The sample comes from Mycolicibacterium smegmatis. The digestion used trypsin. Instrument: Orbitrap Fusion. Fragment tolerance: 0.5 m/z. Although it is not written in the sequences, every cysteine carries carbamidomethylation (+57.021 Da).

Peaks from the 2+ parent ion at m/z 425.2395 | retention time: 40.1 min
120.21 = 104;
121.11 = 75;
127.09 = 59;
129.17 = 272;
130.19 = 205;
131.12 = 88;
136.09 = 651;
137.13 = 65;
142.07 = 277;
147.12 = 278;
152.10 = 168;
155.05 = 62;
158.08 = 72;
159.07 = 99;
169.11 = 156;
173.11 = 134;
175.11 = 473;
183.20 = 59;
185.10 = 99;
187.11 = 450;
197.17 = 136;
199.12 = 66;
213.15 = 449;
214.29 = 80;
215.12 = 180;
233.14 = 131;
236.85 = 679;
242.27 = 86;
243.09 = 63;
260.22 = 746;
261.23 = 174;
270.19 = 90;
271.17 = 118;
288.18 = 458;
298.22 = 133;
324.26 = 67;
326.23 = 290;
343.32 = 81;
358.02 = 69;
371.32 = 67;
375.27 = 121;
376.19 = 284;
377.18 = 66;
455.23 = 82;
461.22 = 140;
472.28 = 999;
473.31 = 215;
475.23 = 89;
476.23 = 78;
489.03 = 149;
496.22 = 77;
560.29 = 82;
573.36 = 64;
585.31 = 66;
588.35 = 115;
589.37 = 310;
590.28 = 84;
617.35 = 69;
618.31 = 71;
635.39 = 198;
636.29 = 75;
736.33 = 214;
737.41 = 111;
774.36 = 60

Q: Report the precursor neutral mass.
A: 848.464 Da, i.e. (m/z − 1.00728) × 2.

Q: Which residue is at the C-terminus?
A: K, that is, lysine.

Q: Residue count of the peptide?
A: Number of residues: 7.

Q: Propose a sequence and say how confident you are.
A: LTYPDIK, very high

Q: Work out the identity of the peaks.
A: 129.17 is y1-H2O, 136.09 is immonium Y, 147.12 is y1, 187.11 is a2, 197.17 is b2-H2O, 215.12 is b2, 236.85 is y4^2+, 242.27 is y2-H2O, 260.22 is y2, 375.27 is y3, 455.23 is y4-NH3, 472.28 is y4, 473.31 is y4 M+1, 475.23 is b4, 617.35 is y5-H2O, 618.31 is y5-NH3, 635.39 is y5, 636.29 is y5 M+1, 736.33 is y6, 737.41 is y6 M+1